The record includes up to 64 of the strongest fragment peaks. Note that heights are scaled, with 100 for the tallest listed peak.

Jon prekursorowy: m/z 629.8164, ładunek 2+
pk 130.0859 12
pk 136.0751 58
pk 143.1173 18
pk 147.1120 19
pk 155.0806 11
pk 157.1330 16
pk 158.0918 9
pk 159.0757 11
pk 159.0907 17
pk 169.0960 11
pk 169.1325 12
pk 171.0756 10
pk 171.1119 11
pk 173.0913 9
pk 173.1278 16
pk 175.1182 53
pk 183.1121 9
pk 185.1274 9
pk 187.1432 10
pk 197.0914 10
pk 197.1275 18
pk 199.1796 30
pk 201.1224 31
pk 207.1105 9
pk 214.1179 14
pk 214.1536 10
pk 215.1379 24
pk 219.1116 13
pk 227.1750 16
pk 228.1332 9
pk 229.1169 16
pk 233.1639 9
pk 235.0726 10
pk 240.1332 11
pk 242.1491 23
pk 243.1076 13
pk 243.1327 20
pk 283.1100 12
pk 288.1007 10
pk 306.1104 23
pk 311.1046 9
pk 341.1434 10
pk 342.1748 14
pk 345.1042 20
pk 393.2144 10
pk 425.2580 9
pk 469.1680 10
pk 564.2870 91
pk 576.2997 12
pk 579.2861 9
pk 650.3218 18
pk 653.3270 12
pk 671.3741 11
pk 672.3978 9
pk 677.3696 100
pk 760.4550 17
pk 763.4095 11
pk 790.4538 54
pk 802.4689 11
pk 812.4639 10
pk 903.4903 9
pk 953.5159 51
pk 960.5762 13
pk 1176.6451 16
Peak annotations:
175.1182	y(1) +R
564.2870	y(5)
677.3696	y(6) +L
790.4538	y(7) +L
953.5159	y(8) +Y
159.0757	b(2) +AS
306.1104	b(3) +M[Oxidation]
469.1680	b(4) +Y
158.0918	y(1)-17
288.1007	b(3)-18
243.1076	internal GNA
136.0751	Y immonium
Proposed peptides:
* ASM[Oxidation]YLLGNAFR (almost certain)
Formula: C56H87N15O16S | Theoretical neutral mass: 1257.6176 Da | Intensity explained: 41% | Bonds covered: 6 of 10 | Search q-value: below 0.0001 | From protein: Uncharacterized protein (PHATRDRAFT_38175, B7G554) | Residues: 297-307 | Species: Phaeodactylum tricornutum | Precursor neutral mass: 1257.618 Da | Order taken from the database: A1-S2, G7-F10

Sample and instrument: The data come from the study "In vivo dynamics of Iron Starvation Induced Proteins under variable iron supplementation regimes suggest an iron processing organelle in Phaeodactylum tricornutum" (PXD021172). The biological source of the sample is Phaeodactylum tricornutum. Sample conditions: material: cells. Proteins were proteolysed with trypsin. MS used: Q Exactive Plus.